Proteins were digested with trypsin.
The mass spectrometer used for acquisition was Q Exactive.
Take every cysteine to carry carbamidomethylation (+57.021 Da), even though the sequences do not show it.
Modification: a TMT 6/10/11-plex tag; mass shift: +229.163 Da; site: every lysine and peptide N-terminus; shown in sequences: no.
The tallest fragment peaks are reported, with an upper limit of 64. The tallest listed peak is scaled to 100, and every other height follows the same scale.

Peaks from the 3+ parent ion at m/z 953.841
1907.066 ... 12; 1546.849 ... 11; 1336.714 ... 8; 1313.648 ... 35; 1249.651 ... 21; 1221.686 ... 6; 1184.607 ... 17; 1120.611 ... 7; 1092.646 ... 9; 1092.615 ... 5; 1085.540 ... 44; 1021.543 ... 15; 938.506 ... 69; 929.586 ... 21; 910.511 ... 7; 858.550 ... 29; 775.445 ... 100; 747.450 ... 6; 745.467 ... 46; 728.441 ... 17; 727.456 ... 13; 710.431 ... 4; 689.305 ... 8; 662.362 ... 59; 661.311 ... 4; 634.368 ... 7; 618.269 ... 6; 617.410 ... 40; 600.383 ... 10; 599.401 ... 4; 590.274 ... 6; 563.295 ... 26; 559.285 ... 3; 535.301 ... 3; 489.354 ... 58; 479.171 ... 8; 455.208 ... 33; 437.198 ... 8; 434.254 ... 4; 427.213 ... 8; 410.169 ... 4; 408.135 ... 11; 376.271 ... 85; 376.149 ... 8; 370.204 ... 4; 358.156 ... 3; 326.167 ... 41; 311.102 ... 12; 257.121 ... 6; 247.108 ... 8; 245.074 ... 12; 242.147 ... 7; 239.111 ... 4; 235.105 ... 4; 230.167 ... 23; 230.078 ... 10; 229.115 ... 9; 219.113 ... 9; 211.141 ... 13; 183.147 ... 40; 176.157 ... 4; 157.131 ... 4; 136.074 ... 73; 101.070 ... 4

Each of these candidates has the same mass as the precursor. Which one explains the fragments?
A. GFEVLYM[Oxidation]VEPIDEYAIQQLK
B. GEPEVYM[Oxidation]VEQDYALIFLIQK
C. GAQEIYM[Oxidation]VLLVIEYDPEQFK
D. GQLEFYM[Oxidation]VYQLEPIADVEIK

A, peptide GFEVLYM[Oxidation]VEPIDEYAIQQLK.

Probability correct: 99%
Identified fragments:
101.070 → immonium Q
136.074 → immonium Y
183.147 → internal PI-CO
211.141 → internal PI
219.113 → internal M[Oxidation]V-CO
229.115 → internal EV
230.167 → whole tag
235.105 → internal YA
242.147 → internal IQ
245.074 → internal DE
247.108 → internal M[Oxidation]V
257.121 → internal QQ
311.102 → internal YM[Oxidation]
326.167 → internal VEP
358.156 → internal IDE
370.204 → internal IQQ
376.149 → internal M[Oxidation]VE
376.271 → y1
408.135 → internal DEY
410.169 → internal YM[Oxidation]V
434.254 → b2
455.208 → internal EPID
479.171 → internal DEYA
489.354 → y2
535.301 → a3
563.295 → b3
599.401 → y3-H2O
600.383 → y3-NH3
617.410 → y3
618.269 → internal PIDEY
634.368 → a4
662.362 → b4
689.305 → internal PIDEYA
727.456 → y4-H2O
728.441 → y4-NH3
745.467 → y4
747.450 → a5
775.445 → b5
858.550 → y5
910.511 → a6
929.586 → y6
938.506 → b6
1021.543 → b7-CH4SO
1085.540 → b7
1092.646 → y7
1120.611 → b8-CH4SO
1184.607 → b8
1221.686 → y8
1249.651 → b9-CH4SO
1313.648 → b9
1336.714 → y9
1546.849 → y11